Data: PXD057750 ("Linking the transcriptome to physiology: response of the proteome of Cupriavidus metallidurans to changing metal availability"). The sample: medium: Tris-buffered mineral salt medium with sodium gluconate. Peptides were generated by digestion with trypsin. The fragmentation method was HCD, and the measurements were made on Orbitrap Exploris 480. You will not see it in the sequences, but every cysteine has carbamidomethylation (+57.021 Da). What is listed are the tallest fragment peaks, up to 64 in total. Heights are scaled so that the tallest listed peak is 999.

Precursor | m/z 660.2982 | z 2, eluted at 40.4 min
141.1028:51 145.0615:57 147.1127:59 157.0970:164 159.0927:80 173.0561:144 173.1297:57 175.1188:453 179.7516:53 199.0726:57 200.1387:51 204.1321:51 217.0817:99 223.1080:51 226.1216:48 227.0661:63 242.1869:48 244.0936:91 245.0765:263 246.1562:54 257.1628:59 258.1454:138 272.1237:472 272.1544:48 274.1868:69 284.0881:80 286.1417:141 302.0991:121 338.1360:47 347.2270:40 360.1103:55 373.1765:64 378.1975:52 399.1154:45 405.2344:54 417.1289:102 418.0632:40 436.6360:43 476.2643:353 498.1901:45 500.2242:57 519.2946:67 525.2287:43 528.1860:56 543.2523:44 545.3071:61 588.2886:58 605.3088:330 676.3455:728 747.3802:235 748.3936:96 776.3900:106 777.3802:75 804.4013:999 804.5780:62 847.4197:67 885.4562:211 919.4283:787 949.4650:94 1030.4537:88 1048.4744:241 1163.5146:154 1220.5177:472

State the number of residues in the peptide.
13 amino acid residues.

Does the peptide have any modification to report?
No, none to report.

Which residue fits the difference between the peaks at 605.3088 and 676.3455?
Gap 71.0367: alanine (A), residue mass 71.0371.

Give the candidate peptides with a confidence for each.
VGDEDGAAEAMVR
Confidence in the match: 99%

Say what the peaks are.
mz,ion
175.1188,y1 +R
274.1868,y2 +V
476.2643,y4 +AM
605.3088,y5 +E
676.3455,y6 +A
747.3802,y7 +A
804.4013,y8 +G
919.4283,y9 +D
1048.4744,y10 +E
1220.5177,y12 +GD
157.0970,b2 +VG
272.1237,b3 +D
257.1628,y2-NH3
1030.4537,y10-H2O
145.0615,int(GD-CO)
173.0561,int(GD)
217.0817,int(DE-CO)
227.0661,int(DE-H2O)
244.0936,int(DGA)
245.0765,int(DE)
284.0881,int(GDE-H2O)
302.0991,int(GDE)

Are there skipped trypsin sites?
Count: 0.

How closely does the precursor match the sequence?
Theory gives m/z 660.2984; the error is then -0.4 ppm.

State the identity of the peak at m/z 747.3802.
m/z 747.3802 = y7; the last 7 residues (AAEAMVR), charge 1+.

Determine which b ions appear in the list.
b2 and b3.